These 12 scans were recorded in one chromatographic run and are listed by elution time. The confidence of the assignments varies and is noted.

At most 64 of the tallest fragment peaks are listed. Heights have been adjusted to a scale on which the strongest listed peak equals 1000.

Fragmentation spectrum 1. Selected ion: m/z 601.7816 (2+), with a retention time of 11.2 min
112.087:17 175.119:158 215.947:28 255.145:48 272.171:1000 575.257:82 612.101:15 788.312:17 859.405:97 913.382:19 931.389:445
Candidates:
- LRC[Carbamidomethyl]C[Carbamidomethyl]PPM[Oxidation]PR [85%]
- something unlisted [15%]
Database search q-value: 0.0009
Protein's organism: Frankia alni
Order not shown by the fragments: L1-M7
Annotated peaks:
272.171,y2
931.389,b7
175.119,y1
255.145,y2-17
913.382,b7-18
112.087,immonium R-17

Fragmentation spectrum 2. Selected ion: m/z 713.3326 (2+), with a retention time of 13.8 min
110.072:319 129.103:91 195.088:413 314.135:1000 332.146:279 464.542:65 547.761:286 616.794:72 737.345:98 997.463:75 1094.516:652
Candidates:
- HGHPPYPNDTYK [90%]
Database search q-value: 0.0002
Protein's organism: Frankia alni
Order not shown by the fragments: H1-G2, P5-Y6, P7-K12
Annotated peaks:
314.135,b3-18
1094.516,y9
195.088,b2
110.072,immonium H
547.761,y9(2+)
332.146,b3
737.345,y6
129.103,y1-18
997.463,y8

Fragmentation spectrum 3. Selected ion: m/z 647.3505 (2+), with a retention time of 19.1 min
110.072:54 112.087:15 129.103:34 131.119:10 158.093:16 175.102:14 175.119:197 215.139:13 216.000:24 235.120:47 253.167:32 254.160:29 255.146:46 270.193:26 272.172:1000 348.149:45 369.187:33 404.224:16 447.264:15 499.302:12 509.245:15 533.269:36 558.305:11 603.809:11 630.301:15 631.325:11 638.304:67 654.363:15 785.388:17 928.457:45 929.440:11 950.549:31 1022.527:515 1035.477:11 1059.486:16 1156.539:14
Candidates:
- LRPGTEPGVDPR [90%]
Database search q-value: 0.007
Protein's organism: Frankia alni
Order not shown by the fragments: L1-R2, P3-E6, P7-D10
Annotated peaks:
272.172,y2
1022.527,b10
175.119,y1
255.146,y2-17
369.187,y3-18
253.167,b2-17
254.160,y2-18
270.193,b2
158.093,y1-17
654.363,b6
112.087,immonium R-17

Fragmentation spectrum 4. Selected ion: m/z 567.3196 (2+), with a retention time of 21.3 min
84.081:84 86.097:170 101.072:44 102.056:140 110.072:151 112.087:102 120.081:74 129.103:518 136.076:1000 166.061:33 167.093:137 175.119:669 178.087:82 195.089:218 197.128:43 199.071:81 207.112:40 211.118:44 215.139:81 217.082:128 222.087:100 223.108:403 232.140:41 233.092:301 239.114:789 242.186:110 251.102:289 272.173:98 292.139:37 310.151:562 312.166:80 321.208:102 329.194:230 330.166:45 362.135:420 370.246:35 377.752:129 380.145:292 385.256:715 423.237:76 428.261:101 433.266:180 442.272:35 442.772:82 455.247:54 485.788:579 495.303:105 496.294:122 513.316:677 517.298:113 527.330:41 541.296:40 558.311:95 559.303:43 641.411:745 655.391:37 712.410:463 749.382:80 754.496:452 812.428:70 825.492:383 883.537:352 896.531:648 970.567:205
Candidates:
- YSELKQPLR [99%]
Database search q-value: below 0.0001
Protein's organism: Frankia alni
Order not shown by the fragments: P7-L8
Annotated peaks:
136.076,immonium Y
641.411,y5
385.256,y3
513.316,y4
175.119,y1
485.788,y8(2+)
754.496,y6
362.135,b3-18
223.108,a2
883.537,y7
233.092,b2-18
380.145,b3
251.102,b2
970.567,y8
433.266,y7-18(2+)
86.097,immonium L/I
102.056,immonium E
377.752,y6(2+)
217.082,int(SE)
242.186,int(LK)
495.303,y4-18
321.208,y5(2+)
112.087,immonium R-17
558.311,precursor-18(2+)
84.081,immonium K-17
199.071,int(SE-18)
749.382,b6
330.166,int(SEL)
101.072,immonium Q
442.272,y7(2+)
370.246,int(LKQ)
Probable second peptide in the scan: THAIGQVVPGR (2+), giving y2 232.140, b2 239.114, b3 310.151, y3 329.194, b4 423.237, y4 428.261, y5 527.330, y6 655.391, y7 712.410, y8 825.492, y9 896.531

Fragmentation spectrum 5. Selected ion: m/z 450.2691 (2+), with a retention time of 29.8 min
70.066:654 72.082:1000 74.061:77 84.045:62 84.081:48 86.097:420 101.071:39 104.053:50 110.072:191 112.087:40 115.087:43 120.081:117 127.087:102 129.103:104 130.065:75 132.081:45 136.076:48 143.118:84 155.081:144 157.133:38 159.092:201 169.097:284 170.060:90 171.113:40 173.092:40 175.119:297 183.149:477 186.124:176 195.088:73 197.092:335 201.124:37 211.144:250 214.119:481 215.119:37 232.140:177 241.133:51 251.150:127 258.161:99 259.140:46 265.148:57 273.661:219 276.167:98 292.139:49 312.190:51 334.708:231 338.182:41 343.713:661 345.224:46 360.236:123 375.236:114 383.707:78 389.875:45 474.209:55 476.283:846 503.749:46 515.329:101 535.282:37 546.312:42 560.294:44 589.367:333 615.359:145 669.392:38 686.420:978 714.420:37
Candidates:
- VNPLTVTR [99%]
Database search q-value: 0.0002
Protein's organism: Frankia alni
Order not shown by the fragments: V1-N2
Annotated peaks:
72.082,immonium V
686.420,y6
476.283,y4
343.713,y6(2+)
70.066,immonium P
214.119,b2
183.149,int(PL-28)
86.097,immonium L/I
197.092,b2-17
589.367,y5
175.119,y1
211.144,int(PL)
334.708,y6-18(2+)
186.124,a2
375.236,y3
276.167,y2
74.061,immonium T
312.190,int(PLT)
259.140,y2-17
112.087,immonium R-17
669.392,y6-17
201.124,int(TV)

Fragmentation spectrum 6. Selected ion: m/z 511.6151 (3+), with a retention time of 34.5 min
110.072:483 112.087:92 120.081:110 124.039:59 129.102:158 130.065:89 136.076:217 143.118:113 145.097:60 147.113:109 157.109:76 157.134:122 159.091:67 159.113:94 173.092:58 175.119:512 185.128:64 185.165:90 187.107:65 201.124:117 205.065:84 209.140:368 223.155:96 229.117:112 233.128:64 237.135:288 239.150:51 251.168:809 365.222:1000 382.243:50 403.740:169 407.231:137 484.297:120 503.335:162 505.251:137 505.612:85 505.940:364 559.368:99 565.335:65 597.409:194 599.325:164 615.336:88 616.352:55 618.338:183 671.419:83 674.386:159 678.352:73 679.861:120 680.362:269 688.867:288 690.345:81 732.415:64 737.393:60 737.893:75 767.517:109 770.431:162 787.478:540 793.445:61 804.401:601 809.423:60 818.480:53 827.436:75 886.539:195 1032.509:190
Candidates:
- RFGGSLADLDAVRR [99%]
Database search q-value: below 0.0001
Protein's organism: Frankia alni
Order not shown by the fragments: G3-S5, A7-D8, A11-R13
Annotated peaks:
365.222,y6(2+)
251.168,y4(2+)
804.401,b8
175.119,y1
505.940,precursor-17(3+)
688.867,y13(2+)
680.362,y13-17(2+)
1032.509,b10
618.338,b6
599.325,y5-17
505.251,b5
157.134,int(LA-28)
679.861,b13(2+)
484.297,y4-17
201.124,int(SL)
229.117,int(DL)
120.081,immonium F
112.087,immonium R-17
615.336,y12(2+)
505.612,precursor-18(3+)
157.109,y1-18
827.436,y7-17
185.128,int(LA)
616.352,y5

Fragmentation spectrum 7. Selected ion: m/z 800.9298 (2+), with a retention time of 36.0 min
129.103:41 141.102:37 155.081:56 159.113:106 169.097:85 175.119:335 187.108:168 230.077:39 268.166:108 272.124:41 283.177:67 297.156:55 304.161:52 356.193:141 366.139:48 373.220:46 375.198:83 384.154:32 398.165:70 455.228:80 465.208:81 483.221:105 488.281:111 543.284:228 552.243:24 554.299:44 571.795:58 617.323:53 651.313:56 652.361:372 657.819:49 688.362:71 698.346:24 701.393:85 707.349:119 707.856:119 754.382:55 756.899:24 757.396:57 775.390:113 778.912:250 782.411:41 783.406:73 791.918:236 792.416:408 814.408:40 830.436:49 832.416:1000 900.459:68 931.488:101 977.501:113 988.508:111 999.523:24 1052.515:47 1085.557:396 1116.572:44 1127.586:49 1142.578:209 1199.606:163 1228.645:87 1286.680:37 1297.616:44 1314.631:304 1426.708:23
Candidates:
- APEGIRFEVQTPTR [99%]
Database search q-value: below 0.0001
Protein's organism: Frankia alni
Order not shown by the fragments: A1-P2, G4-R6, P12-T13
Annotated peaks:
792.416,precursor-17(2+)
652.361,y11(2+)
175.119,y1
791.918,precursor-18(2+)
356.193,y3-17
977.501,y8
1228.645,b11
169.097,b2
701.393,y6
900.459,b8
754.382,b7-17
1127.586,b10
830.436,y7
373.220,y3
1116.572,y9-17
1286.680,y11-17
141.102,a2
756.899,y13-17(2+)
999.523,b9

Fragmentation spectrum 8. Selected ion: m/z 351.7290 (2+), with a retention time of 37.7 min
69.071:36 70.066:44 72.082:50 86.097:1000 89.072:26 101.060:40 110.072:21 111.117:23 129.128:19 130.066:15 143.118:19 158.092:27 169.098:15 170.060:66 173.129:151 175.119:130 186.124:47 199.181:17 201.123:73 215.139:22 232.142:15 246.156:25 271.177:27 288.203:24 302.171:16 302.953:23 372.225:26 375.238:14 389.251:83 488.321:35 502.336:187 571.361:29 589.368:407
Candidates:
- SLLKGGK [75%]
- something unlisted [25%]
Annotated peaks:
86.097,immonium L/I
502.336,y5
173.129,a2
389.251,y4
201.123,b2
186.124,y2-18
372.225,y4-17

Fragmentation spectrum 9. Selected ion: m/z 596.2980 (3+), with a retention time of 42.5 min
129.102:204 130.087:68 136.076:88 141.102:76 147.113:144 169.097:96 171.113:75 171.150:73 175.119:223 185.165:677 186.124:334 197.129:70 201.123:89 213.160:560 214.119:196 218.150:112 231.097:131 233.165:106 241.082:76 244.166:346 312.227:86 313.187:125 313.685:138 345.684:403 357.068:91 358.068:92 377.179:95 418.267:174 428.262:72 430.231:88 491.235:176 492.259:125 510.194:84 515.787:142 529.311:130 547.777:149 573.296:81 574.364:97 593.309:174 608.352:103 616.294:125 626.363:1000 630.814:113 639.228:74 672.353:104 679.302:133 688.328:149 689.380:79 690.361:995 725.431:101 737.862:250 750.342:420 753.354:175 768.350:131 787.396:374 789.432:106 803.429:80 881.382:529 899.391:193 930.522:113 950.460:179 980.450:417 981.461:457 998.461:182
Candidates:
- EESITHAMVVPTM[Oxidation]LGR [90%]
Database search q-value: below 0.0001
Protein's organism: Frankia alni
Order not shown by the fragments: E1-A7, M13-G15
Annotated peaks:
626.363,y6-64
690.361,y6
881.382,b8-18
981.461,b9-18 13C
750.342,b7-18
980.450,b9-18
345.684,y6(2+)
175.119,y1
899.391,b8
998.461,b9
593.309,y5
313.685,y6-64(2+)
679.302,b6-18
231.097,a2
768.350,b7
529.311,y5-64
492.259,y4
789.432,y7
672.353,y6-18
725.431,y7-64
241.082,b2-18
428.262,y4-64

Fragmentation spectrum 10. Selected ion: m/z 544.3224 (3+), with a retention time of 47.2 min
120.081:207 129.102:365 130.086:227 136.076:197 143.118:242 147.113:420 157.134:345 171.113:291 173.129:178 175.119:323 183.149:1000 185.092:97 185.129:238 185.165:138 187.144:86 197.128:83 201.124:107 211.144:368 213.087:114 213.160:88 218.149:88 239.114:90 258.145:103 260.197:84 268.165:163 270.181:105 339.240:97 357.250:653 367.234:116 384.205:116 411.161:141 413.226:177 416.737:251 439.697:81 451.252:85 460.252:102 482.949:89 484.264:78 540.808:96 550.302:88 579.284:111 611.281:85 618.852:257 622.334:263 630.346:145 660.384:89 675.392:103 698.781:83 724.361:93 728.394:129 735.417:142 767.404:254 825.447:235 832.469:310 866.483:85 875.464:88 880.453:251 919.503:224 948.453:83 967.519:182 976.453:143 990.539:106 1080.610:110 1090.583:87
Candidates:
- LAPIGVITVHSADPLK [99%]
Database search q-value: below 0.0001
Protein's organism: Frankia alni
Order not shown by the fragments: L1-A2, G5-V6, S11-D13
Annotated peaks:
357.250,y3
147.113,y1
129.102,y1-18
157.134,a2
618.852,y12(2+)
767.404,y7
185.129,b2
130.086,y1-17
967.519,y9
268.165,int(PIG)
630.346,y6
411.161,int(HSAD)
367.234,int(PIGV)
384.205,y7(2+)
1080.610,y10
270.181,int(IGV)
675.392,y13(2+)
339.240,y3-18
540.808,y10(2+)
482.949,y14(3+)
866.483,y8
260.197,y2
484.264,y9(2+)
Probable second peptide in the scan: VASPLNYLGR (2+), giving b2 171.113, y1 175.119, b3 258.145, y5 622.334, y6 735.417, y7 832.469, y8 919.503, y9 990.539

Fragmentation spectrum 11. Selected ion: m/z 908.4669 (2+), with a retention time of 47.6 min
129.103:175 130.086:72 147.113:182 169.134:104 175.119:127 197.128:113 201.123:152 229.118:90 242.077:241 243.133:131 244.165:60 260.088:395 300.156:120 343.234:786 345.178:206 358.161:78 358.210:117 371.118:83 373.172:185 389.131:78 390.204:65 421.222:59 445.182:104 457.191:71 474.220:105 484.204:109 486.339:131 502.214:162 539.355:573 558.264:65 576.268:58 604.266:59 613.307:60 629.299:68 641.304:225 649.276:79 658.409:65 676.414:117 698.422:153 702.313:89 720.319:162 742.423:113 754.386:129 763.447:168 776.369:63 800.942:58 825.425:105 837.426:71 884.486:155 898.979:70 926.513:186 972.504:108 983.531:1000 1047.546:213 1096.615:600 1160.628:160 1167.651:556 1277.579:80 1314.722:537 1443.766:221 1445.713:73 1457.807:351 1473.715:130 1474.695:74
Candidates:
- GSDLEFALGYSHPVPVK [99%]
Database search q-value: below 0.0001
Protein's organism: Frankia alni
Order not shown by the fragments: G1-D3, P13-V14, P15-V16
Annotated peaks:
983.531,y9
343.234,y3
1096.615,y10
539.355,y5
1167.651,y11
1314.722,y12
260.088,b3
242.077,b3-18
1443.766,y13
345.178,a4
926.513,y8
373.172,b4
147.113,y1
129.103,y1-18
763.447,y7
502.214,b5
720.319,b7
201.123,int(DL-28)
243.133,int(LE)
676.414,y6
197.128,int(PV)
484.204,b5-18
474.220,a5
169.134,int(PV-28)
445.182,int(GYSH)
229.118,int(DL)
702.313,b7-18
1277.579,b12
649.276,b6
358.161,int(DLE)
130.086,y1-17
390.204,int(LEF)
421.222,int(SHPV)

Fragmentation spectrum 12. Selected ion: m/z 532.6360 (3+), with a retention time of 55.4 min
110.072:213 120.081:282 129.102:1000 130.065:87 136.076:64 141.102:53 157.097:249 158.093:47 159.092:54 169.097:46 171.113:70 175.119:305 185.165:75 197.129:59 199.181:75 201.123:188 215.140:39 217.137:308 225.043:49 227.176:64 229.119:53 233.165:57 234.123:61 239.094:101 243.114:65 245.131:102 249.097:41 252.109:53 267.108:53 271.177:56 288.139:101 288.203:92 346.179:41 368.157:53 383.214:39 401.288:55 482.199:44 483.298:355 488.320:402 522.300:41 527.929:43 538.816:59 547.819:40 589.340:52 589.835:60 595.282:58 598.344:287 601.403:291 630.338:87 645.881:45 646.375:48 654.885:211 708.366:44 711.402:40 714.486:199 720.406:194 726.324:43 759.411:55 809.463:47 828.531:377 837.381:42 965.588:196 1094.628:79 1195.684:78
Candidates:
- GVMLTEHNLLSLLR [99%]
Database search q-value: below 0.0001
Protein's organism: Frankia alni
Order not shown by the fragments: G1-V2
Annotated peaks:
129.102,a2
488.320,y4
828.531,y7
483.298,y8(2+)
217.137,int(ML-28)
175.119,y1
601.403,y5
598.344,y10(2+)
157.097,b2
110.072,immonium H
654.885,y11(2+)
714.486,y6
965.588,y8
720.406,y12(2+)
201.123,int(LS)
245.131,int(ML)
288.139,b3
288.203,y2
1094.628,y9
1195.684,y10
199.181,int(LL-28)
227.176,int(LL)
589.835,y10-17(2+)
538.816,y9-18(2+)
197.129,int(LT-18)
271.177,y2-17
401.288,y3
368.157,int(TEH)
267.108,int(EH)
252.109,int(HN)
589.340,y10-18(2+)
646.375,y11-17(2+)
158.093,y1-17
645.881,y11-18(2+)
482.199,int(TEHN)
346.179,int(MLT)
249.097,int(EH-18)
547.819,y9(2+)
215.140,int(LT)
383.214,b4-18

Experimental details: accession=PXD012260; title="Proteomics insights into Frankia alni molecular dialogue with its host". Species of origin: Frankia alni ACN14a. Experimental condition: strain: ACN14a. Protease for the digest: trypsin. Mass spectrometer: Q Exactive.